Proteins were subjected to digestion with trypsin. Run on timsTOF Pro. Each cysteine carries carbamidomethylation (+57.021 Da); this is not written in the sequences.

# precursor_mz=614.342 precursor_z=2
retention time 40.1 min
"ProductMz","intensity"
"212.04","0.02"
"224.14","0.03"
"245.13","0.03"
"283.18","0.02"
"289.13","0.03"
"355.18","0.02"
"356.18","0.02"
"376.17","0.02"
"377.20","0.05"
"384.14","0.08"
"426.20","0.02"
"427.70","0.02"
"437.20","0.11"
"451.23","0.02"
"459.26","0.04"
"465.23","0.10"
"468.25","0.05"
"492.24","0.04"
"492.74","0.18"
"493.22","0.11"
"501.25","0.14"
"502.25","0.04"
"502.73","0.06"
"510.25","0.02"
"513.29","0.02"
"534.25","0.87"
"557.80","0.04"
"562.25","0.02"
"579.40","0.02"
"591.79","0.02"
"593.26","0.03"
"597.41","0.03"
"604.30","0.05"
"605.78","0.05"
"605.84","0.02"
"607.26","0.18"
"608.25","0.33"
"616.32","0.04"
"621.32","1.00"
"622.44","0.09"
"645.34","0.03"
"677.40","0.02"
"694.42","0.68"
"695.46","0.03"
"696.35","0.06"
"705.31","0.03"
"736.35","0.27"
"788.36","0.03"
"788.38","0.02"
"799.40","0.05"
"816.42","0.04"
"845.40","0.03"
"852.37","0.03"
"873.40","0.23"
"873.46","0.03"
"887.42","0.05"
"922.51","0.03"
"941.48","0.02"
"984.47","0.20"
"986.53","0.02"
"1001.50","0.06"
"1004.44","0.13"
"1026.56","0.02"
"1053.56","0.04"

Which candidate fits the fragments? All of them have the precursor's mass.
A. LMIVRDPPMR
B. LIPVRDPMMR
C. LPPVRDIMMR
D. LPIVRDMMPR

Answer: B
b and y ions matched to peaks: 4 for A, 9 for B, 4 for C and 5 for D.

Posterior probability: 0.99
Matched peaks: 437.20 -> y(3); 534.25 -> y(4); 1001.50 -> y(8); 501.25 -> y(8)++; 557.80 -> y(9)++; 579.40 -> b(5); 694.42 -> b(6); 922.51 -> b(8); 1053.56 -> b(9); 289.13 -> y(2)-NH3; 788.36 -> y(6)-NH3; 887.42 -> y(7)-NH3; 984.47 -> y(8)-NH3; 492.74 -> y(8)-NH3++; 677.40 -> b(6)-NH3; 468.25 -> internal PVRD; 696.35 -> internal PVRDPM